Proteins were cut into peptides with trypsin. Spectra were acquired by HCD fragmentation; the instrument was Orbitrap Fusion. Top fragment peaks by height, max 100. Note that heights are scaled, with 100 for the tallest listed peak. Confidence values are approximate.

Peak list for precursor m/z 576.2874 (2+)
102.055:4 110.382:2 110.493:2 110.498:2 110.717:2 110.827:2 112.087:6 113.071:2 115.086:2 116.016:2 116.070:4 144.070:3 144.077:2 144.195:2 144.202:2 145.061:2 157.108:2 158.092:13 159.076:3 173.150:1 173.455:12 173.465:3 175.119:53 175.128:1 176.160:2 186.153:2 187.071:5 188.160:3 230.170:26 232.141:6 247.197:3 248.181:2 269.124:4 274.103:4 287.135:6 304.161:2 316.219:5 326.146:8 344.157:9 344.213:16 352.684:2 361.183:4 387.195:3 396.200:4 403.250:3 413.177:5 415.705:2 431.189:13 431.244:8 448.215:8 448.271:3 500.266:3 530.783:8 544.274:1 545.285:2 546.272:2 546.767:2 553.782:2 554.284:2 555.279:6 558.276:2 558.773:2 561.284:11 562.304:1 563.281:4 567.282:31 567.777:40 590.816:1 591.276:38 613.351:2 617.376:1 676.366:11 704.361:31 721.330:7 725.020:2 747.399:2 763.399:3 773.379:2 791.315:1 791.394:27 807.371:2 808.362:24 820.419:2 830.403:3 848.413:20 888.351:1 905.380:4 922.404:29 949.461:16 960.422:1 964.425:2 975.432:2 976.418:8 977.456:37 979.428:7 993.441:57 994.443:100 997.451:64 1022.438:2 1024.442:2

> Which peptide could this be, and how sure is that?
[TMT6plex]-NSC[Carbamidomethyl]ISGER
Confidence: 99%

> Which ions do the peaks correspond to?
y1+ +R at 175.119; y2+ +E at 304.161; y3+ +G at 361.183; y4+ +S at 448.215; y6+ +C[Carbamidomethyl]I at 721.330; y7+ +S at 808.362; b1+ +[TMT6plex]-N at 344.213; b2+ +S at 431.244; b3+ +C[Carbamidomethyl] at 591.276; b4+ +I at 704.361; b5+ +S at 791.394; b6+ +G at 848.413; b7+ +E at 977.456; y1-H2O+ at 157.108; y1-NH3+ at 158.092; y2-NH3+ at 287.135; y3-NH3+ at 344.157; y4-NH3+ at 431.189; y5-NH3+ at 544.274; b5-H2O+ at 773.379; b6-H2O+ at 830.403; b7-NH3+ at 960.422; a1+ at 316.219; a2+ at 403.250; a3+ at 563.281; a4+ at 676.366; a5+ at 763.399; a6+ at 820.419; a7+ at 949.461; parent-H2O++ at 567.282; parent-NH3++ at 567.777; internal SG at 145.061; internal GE-CO at 159.076; internal GE at 187.071; internal SGE at 274.103; E immonium at 102.055; R-NH3 immonium at 112.087; whole tag at 230.170

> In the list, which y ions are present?
y1, y2, y3, y4, y6 and y7.

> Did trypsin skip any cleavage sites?
None were missed.